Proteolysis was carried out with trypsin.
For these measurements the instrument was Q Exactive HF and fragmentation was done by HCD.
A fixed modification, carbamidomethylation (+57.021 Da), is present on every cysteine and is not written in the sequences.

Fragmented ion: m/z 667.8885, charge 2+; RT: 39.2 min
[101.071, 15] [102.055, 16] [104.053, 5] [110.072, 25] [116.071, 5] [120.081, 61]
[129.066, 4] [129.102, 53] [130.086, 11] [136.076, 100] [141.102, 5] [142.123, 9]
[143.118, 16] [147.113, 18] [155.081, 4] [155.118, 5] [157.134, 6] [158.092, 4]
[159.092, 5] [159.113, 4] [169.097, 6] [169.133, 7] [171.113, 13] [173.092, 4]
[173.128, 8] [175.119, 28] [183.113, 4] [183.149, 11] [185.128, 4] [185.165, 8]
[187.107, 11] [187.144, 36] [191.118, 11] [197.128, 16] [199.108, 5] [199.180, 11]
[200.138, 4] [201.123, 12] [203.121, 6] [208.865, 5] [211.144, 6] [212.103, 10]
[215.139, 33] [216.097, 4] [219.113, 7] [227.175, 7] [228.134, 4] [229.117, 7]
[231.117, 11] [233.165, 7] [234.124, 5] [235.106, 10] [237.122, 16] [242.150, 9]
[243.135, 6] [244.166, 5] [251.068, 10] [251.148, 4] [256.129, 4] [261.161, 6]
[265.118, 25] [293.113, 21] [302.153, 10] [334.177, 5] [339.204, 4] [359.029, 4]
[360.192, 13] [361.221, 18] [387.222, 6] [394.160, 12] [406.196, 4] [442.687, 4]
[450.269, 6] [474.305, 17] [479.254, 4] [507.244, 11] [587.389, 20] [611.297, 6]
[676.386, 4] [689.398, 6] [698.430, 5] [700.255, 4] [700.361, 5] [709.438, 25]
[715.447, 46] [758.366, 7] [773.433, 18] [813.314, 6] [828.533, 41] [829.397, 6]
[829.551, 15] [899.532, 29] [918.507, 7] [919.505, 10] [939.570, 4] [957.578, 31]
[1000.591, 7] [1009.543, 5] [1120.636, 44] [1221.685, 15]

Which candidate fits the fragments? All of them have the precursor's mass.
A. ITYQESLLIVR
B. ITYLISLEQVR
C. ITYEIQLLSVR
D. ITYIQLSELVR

Result: C, ITYEIQLLSVR.

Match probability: 99%
Marked peaks: {"101.071": "immonium Q", "102.055": "immonium E", "136.076": "immonium Y", "158.092": "y(1)-NH3", "175.119": "y(1)", "187.144": "a(2)", "197.128": "b(2)-H2O", "215.139": "b(2)", "360.192": "b(3)-H2O", "361.221": "y(3)", "394.160": "TYE internal", "406.196": "YEI internal", "474.305": "y(4)", "479.254": "a(4)", "507.244": "b(4)", "587.389": "y(5)", "698.430": "y(6)-NH3", "715.447": "y(6)", "828.533": "y(7)", "939.570": "y(8)-H2O", "957.578": "y(8)", "1120.636": "y(9)", "1221.685": "y(10)"}